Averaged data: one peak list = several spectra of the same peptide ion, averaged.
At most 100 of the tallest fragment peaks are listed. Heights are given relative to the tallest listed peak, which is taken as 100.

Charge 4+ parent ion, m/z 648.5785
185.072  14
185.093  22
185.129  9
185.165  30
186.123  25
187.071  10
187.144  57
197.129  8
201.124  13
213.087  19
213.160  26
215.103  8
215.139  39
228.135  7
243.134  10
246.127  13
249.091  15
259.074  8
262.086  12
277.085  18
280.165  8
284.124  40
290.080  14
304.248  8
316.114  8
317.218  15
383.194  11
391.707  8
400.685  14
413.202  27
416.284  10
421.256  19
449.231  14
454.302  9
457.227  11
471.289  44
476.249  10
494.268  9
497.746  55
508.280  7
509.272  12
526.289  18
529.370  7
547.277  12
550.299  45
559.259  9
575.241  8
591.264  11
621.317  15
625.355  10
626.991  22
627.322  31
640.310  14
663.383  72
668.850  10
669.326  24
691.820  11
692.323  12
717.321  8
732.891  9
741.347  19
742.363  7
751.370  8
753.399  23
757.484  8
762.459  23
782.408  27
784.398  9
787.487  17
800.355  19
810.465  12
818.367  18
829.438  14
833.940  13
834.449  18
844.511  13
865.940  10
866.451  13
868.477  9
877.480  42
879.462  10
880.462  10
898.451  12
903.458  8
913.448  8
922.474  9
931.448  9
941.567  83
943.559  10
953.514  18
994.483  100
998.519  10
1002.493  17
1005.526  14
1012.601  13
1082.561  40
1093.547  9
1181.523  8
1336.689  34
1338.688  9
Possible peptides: {"IVLQLDGEEIVD[+14.0157]C[+57.0215]VPDIGYHHR": "very strong, 98%"}
Modifications: methylation on D12 and carbamidomethylation on C13
Elemental formula: C114H179N31O36S
Backbone bonds with an ion: 11 of 21
From protein: NADH-quinone oxidoreductase subunit C/D (nuoC, P33599)
Protein positions: 229-250
Residues whose order the peaks leave open: I1-V2, L3-Q4, L5-E8, E9-I10, P15-D16, G18-Y19, H20-R22
Annotation: a2+ (185.17), b2+ (213.16), internal GEE (316.11), y6-NH3++ (383.19), y6++ (391.71), y3+ (449.23), b4+ (454.30), y8++ (497.75), y9++ (547.28), y5+ (669.33), y11++ (691.82), y11++ isotope (692.32), y12++ (741.35), y6+ (782.41), b8+ (868.48), y8+ (994.48), y9+ (1093.55), b12+ (1338.69)

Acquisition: Derived from Escherichia coli. Tandem mass spectra were obtained by HCD.